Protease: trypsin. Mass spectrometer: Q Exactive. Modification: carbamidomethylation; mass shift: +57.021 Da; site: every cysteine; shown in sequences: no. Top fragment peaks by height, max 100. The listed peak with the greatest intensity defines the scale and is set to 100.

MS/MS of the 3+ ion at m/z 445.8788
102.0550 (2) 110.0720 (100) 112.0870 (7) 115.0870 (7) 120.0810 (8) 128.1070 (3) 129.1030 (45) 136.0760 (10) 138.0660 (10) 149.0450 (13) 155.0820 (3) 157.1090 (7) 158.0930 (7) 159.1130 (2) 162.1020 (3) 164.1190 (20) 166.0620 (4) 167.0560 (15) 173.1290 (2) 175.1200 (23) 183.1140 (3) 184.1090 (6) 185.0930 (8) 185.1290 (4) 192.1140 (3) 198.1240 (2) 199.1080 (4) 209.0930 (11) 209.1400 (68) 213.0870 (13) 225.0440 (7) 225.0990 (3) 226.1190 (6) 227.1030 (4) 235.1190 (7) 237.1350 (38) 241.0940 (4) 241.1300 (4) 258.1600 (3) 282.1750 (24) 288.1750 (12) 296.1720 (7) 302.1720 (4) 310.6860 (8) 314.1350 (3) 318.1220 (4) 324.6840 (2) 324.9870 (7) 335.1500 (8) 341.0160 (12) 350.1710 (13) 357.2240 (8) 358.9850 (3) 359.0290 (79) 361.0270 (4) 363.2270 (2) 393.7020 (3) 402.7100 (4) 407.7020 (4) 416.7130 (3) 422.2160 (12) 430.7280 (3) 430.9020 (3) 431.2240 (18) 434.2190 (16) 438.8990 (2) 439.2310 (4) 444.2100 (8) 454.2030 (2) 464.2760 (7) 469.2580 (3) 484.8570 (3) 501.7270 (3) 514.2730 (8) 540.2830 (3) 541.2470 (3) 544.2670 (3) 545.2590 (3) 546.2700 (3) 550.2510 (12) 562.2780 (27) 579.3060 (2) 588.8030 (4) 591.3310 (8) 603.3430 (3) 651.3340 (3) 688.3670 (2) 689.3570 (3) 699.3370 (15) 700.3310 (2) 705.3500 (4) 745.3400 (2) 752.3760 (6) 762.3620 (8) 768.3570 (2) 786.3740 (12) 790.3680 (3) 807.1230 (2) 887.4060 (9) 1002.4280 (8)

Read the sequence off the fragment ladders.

Given a precursor m/z of 445.8788 and a charge of 3+, the neutral mass equals 1334.615 Da.

y-ion ladder, read starting at the C-terminus, from H2O plus a proton (19.018):
y1 175.1200: +156.1022 = R
y2 335.1500: +160.0300 = C(+57.02)
y3 434.2190: +99.0690 = V
y4 562.2780: +128.0590 = Q
y5 699.3370: +137.0590 = H
y6 786.3740: +87.0370 = S
y7 887.4060: +101.0320 = T
y8 1002.4280: +115.0220 = D
From: last y ion; to: whole peptide (MH+); difference: 333.19 = a gap (residues unknown)

Together the steps give [gap 333.19]DTSHQVCR, with each open stretch written as its mass.

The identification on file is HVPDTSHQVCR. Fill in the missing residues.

- HVP: calculated 333.180, observed 333.19
Whole peptide: calculated 1334.615 Da, measured 1334.615.

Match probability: 99%
Marked peaks: [(175.12, "y(1)"), (335.15, "y(2)"), (434.22, "y(3)"), (562.28, "y(4)"), (699.34, "y(5)"), (350.17, "y(5)²⁺"), (786.37, "y(6)"), (887.41, "y(7)"), (444.21, "y(7)²⁺"), (1002.43, "y(8)"), (501.73, "y(8)²⁺"), (550.25, "y(9)²⁺"), (237.14, "b(2)"), (157.11, "y(1)-H2O"), (158.09, "y(1)-NH3"), (318.12, "y(2)-NH3"), (544.27, "y(4)-H2O"), (545.26, "y(4)-NH3"), (768.36, "y(6)-H2O"), (541.25, "y(9)-H2O²⁺"), (209.14, "a(2)"), (314.14, "internal PDT"), (454.20, "internal TSHQ"), (110.07, "immonium H"), (112.09, "immonium R-NH3")]